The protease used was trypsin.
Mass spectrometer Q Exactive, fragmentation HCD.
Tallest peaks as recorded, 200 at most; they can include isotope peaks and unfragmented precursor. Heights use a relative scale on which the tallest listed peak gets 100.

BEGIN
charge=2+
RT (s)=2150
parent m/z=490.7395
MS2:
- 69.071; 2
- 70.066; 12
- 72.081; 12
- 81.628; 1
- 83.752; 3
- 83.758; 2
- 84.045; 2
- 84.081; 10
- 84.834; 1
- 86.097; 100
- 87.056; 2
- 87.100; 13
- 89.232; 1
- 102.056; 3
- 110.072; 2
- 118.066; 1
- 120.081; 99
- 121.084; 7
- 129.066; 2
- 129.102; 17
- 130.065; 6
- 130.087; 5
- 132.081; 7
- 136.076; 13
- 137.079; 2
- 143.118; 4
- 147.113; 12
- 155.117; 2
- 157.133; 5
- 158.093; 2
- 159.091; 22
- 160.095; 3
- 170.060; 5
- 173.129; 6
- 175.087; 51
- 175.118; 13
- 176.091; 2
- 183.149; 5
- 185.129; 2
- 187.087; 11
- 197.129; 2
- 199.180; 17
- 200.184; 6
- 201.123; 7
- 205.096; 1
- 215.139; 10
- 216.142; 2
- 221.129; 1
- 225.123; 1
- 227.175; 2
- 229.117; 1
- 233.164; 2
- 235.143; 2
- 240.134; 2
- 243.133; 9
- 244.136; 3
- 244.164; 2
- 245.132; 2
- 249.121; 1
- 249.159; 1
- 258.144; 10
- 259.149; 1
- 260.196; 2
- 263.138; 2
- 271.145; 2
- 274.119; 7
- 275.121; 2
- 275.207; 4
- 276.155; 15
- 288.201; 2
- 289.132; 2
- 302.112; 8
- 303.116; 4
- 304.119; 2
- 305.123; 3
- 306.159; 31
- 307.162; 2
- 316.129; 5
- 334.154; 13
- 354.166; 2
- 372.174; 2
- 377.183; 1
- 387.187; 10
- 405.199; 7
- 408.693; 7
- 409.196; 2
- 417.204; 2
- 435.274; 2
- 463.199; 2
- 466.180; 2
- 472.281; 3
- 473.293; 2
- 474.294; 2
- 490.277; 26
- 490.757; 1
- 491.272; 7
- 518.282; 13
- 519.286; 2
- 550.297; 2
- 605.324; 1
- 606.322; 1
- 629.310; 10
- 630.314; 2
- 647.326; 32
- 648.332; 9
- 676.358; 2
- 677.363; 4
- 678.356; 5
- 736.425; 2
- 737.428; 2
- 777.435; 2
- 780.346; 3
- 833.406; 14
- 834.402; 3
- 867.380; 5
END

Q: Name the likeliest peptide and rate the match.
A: FWEIEEK
Confidence: 99%
Alternative assignments: none

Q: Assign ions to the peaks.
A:
- Imm-E-H2O, 84.045
- Imm-K-NH3, 84.081
- Imm-L/I, 86.097
- Imm-L/I+i, 87.100
- Imm-E, 102.056
- Imm-F, 120.081
- Imm-F+i, 121.084
- y1-H2O, 129.102
- y1-NH3, 130.087
- y1, 147.113
- Imm-W, 159.091
- Imm-W+i, 160.095
- internal EI-CO, 215.139
- internal EI-CO+i, 216.142
- internal EI-H2O, 225.123
- internal EI, 243.133
- internal EI+i, 244.136
- y2-H2O, 258.144
- y2-H2O+i, 259.149
- y2, 276.155
- a2, 306.159
- a2+i, 307.162
- internal WE, 316.129
- b2, 334.154
- internal EIE-H2O, 354.166
- internal EIE, 372.174
- y3-H2O, 387.187
- y3, 405.199
- y6-NH3(2+), 408.693
- y6-NH3(2+)+i, 409.196
- y6(2+), 417.204
- b3, 463.199
- y4, 518.282
- y4+i, 519.286
- y5-H2O, 629.310
- y5-H2O+i, 630.314
- y5, 647.326
- y5+i, 648.332
- y6, 833.406
- y6+i, 834.402

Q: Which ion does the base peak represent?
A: The signal at m/z 86.097 is annotated Imm-L/I: the immonium ion of leucine or isoleucine.

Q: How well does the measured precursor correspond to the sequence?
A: That is an error of -0.7 ppm, since the calculated m/z is 490.7398.

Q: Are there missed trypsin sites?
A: No.

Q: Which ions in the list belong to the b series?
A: b2 and b3.